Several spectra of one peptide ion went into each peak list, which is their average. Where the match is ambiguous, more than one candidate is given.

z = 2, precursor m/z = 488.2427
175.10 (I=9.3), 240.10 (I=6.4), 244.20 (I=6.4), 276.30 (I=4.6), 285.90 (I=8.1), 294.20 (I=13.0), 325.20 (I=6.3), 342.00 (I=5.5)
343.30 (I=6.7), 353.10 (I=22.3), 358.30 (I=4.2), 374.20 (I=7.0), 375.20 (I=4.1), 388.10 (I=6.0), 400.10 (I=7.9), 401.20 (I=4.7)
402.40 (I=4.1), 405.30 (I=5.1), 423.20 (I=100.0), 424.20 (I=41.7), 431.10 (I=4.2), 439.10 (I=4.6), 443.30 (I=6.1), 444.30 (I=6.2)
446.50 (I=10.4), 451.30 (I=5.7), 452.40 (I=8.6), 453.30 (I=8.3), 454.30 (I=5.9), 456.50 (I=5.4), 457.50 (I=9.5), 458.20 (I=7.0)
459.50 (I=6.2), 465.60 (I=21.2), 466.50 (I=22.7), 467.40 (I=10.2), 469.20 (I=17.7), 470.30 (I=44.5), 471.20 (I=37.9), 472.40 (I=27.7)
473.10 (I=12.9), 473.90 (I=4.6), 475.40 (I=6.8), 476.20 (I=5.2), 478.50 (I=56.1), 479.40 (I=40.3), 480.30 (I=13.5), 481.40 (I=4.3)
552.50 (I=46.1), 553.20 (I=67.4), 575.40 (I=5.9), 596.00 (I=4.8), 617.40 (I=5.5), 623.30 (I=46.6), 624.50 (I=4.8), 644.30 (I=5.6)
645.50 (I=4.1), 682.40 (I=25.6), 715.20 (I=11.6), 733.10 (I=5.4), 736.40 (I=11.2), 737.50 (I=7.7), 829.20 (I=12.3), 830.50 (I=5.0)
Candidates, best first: {"Q(pyro)QIAEEFK": 0.99}
Elemental formula: C44H66N10O15; Explained intensity: 32%; Protein: Annexin A5 (Anxa5, P14668); Position in protein: 49-56
Identified fragments:
240.10,b2
294.20,y2
325.20,a3
353.10,b3
405.30,y3-H2O
423.20,y3
553.20,b5
623.30,y5
682.40,b6
736.40,y6

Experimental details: The material is from Rattus norvegicus. Tandem mass spectra were obtained by CID. Fragment masses are of low resolution, good to about 0.5 m/z.